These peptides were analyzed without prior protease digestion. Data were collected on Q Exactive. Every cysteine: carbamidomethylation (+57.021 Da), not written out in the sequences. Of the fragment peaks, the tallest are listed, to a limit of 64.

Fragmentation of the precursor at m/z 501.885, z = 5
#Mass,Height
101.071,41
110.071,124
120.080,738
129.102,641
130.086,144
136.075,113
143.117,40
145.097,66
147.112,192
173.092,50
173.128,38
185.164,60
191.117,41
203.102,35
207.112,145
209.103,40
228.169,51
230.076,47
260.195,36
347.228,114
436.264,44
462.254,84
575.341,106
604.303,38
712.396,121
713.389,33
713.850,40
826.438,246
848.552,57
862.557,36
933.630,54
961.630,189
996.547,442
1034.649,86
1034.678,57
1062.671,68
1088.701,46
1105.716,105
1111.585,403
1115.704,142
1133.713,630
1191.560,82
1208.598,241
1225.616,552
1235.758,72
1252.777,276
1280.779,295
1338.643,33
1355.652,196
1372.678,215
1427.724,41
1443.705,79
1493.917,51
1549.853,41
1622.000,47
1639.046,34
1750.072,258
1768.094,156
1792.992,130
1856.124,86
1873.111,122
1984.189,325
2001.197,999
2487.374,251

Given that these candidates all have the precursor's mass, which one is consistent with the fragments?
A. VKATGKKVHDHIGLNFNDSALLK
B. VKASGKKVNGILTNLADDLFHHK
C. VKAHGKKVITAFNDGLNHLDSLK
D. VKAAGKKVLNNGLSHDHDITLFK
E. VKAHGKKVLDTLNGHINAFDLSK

Choice C, VKAHGKKVITAFNDGLNHLDSLK. Tally of matched b and y ions: 3 for A, 2 for B, 19 for C, 2 for D and 7 for E.

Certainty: 99%
Identified fragments:
120.080,imm(F)
129.102,y1-H2O
1133.713,b11
1225.616,y11
996.547,y9
1111.585,y10
1280.779,b12
1252.777,a12
826.438,y7
1208.598,y11-NH3
1372.678,y12
1355.652,y12-NH3
147.112,y1
961.630,b9
130.086,y1-NH3
1115.704,b11-H2O
110.071,imm(H)
712.396,y6
347.228,y3
575.341,y5
1105.716,a11
462.254,y4
1443.705,y13
1062.671,b10
145.097,internal-TA-CO
848.552,b8
1034.678,a10
933.630,a9
228.169,b2
173.092,internal-TA
230.076,internal-ND
436.264,b4
1549.853,b15-NH3
209.103,internal-AH
713.850,y13-NH3(2+)
604.303,y11-H2O(2+)
260.195,y2